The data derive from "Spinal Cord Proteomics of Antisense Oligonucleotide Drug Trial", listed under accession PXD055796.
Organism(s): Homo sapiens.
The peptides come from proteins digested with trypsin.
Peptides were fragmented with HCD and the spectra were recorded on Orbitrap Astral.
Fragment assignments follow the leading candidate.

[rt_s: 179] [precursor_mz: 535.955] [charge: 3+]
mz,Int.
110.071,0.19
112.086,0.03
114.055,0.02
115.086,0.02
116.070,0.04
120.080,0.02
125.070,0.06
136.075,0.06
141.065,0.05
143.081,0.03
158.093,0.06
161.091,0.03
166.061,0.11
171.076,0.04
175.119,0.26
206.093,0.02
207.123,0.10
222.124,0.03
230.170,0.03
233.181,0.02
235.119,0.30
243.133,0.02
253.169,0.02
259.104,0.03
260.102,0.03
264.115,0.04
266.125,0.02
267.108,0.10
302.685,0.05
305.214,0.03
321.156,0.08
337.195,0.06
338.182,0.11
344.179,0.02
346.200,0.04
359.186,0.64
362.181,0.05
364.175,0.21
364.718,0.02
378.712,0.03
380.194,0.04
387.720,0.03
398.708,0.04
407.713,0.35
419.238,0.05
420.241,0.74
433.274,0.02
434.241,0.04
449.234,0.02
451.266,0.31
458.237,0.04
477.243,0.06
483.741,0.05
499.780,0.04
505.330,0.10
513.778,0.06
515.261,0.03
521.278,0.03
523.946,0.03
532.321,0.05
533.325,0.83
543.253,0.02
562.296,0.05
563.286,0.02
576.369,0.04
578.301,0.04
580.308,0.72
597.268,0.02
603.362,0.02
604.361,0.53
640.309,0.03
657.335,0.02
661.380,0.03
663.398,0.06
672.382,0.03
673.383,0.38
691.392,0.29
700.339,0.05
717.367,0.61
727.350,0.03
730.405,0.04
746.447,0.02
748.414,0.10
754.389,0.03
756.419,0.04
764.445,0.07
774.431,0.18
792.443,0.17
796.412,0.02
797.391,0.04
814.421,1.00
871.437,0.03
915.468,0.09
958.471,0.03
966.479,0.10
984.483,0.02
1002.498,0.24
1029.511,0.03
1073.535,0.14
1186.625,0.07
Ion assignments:
mz,ion
175.12,y1
338.18,y2
451.27,y3
580.31,y4
717.37,y5
359.19,y5++
814.42,y6
407.71,y6++
915.47,y7
458.24,y7++
1002.50,y8
1073.54,y9
1186.63,y10
420.24,b1
533.33,b2
604.36,b3
691.39,b4
792.44,b5
513.78,b7++
578.30,b8++
158.09,y1-NH3
321.16,y2-NH3
434.24,y3-NH3
562.30,y4-H2O
563.29,y4-NH3
700.34,y5-NH3
796.41,y6-H2O
797.39,y6-NH3
398.71,y6-H2O++
449.23,y7-H2O++
984.48,y8-H2O
673.38,b4-H2O
774.43,b5-H2O
505.33,a2
576.37,a3
663.40,a4
764.45,a5
207.12,int. PH-CO
235.12,int. PH
243.13,int. EL
267.11,int. HE
362.18,int. HEL-H2O
380.19,int. HEL
477.24,int. PHEL
543.25,int. HELY
640.31,int. PHELY
110.07,immonium H
112.09,immonium R-NH3
136.08,immonium Y
305.21,whole tag
Top hit: [TMTpro]-DIASTPHELYR
Confidence: 0.99
Mods: a TMTpro tag on the N-terminus
Chemical formula: C65[13C]7H113N17[15N]2O22
Theoretical neutral mass: 1604.8483 Da
Backbone bonds with an ion: 10 of 10
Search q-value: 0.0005
From protein: Collagen alpha-2(VI) chain (COL6A2, P12110)
Location: 203-213